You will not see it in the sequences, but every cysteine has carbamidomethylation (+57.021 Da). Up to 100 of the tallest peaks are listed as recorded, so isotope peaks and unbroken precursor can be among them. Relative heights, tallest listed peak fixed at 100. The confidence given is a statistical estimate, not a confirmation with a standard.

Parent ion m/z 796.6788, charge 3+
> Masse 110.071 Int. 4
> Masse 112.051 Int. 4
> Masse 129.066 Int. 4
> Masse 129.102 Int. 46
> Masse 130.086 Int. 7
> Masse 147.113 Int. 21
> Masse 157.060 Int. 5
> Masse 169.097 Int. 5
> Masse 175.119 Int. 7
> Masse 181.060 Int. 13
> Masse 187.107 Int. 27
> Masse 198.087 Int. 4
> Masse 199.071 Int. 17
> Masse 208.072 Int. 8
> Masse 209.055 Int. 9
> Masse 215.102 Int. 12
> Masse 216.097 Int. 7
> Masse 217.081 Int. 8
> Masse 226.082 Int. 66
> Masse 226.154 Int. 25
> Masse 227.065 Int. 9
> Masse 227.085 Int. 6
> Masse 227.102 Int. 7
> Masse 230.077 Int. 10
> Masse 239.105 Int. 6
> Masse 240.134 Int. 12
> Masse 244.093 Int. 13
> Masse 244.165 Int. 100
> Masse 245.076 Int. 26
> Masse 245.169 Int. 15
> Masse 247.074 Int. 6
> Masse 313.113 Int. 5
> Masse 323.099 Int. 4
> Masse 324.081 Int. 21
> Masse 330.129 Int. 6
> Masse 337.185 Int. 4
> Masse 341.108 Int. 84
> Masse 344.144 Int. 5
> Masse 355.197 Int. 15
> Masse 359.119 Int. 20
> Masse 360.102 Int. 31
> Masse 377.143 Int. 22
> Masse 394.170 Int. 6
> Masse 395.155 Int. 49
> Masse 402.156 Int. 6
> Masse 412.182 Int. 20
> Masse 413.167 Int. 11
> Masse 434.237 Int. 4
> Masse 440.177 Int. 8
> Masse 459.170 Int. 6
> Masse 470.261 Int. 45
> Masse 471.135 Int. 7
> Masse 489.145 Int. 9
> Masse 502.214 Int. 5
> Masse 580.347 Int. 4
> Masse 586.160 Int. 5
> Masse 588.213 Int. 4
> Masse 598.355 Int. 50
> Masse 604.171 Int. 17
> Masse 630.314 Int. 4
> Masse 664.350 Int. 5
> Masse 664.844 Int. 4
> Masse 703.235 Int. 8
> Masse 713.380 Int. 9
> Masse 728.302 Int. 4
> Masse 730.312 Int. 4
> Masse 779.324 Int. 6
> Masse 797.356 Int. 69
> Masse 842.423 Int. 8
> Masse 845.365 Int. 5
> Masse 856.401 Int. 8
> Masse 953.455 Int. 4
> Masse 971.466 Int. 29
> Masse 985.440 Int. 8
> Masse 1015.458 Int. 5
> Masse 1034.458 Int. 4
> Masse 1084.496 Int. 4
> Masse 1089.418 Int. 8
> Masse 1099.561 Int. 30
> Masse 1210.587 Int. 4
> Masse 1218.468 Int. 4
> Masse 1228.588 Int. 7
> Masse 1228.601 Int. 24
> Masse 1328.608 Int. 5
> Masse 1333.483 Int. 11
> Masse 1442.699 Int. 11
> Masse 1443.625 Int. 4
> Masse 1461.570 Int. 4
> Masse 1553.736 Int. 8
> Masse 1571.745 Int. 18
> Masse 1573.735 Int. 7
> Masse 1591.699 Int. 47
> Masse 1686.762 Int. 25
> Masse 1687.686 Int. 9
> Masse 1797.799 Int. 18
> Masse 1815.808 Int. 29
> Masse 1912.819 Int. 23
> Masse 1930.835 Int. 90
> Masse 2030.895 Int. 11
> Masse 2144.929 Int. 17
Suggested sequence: ENDVDEDEDVEKEEDKPEPK
Match confidence: 99%
Modifications: none | Formula: C97H150N24O46 | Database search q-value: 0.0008 | Precursor neutral mass: 2387.015 Da
Peak identities:
m/z 147.113: y1
m/z 244.165: y2
m/z 187.107: y3²⁺
m/z 470.261: y4
m/z 598.355: y5
m/z 713.380: y6
m/z 842.423: y7
m/z 971.466: y8
m/z 1099.561: y9
m/z 1228.601: y10
m/z 1442.699: y12
m/z 1571.745: y13
m/z 1686.762: y14
m/z 1815.808: y15
m/z 1930.835: y16
m/z 1015.458: y17²⁺
m/z 2144.929: y18
m/z 244.093: b2
m/z 359.119: b3
m/z 129.102: y1-H2O
m/z 130.086: y1-NH3
m/z 226.154: y2-H2O
m/z 355.197: y3-H2O
m/z 580.347: y5-H2O
m/z 953.455: y8-H2O
m/z 1210.587: y10-H2O
m/z 1553.736: y13-H2O
m/z 1797.799: y15-H2O
m/z 1912.819: y16-H2O
m/z 226.082: b2-H2O
m/z 227.065: b2-NH3
m/z 341.108: b3-H2O
m/z 440.177: b4-H2O
m/z 216.097: a2
m/z 215.102: DV internal
m/z 217.081: DE-CO internal
m/z 227.102: PE internal
m/z 230.077: ND internal
m/z 245.076: DE internal
m/z 330.129: DVD internal
m/z 344.144: VDE internal
m/z 360.102: DED internal
m/z 459.170: DVDE internal
m/z 489.145: DEDE internal
m/z 502.214: KEED internal
m/z 227.085: b2-H2O M+1
m/z 245.169: y2 M+1

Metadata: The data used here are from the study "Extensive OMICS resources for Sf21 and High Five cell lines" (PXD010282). Species listed for the study: Spodoptera frugiperda and Trichoplusia ni. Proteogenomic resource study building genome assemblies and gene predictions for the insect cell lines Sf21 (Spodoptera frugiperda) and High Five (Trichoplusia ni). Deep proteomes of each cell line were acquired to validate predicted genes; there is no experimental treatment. Experimental condition: strain: Sf21; material: cells; extract: tryptic peptides, high pH reversed-phase prefractionated; method: MaxQuant Andromeda peak list, HCD FTMS. Digested with trypsin. The peak lists were processed by MaxQuant, which moves fragments of known charge to their 1+ m/z.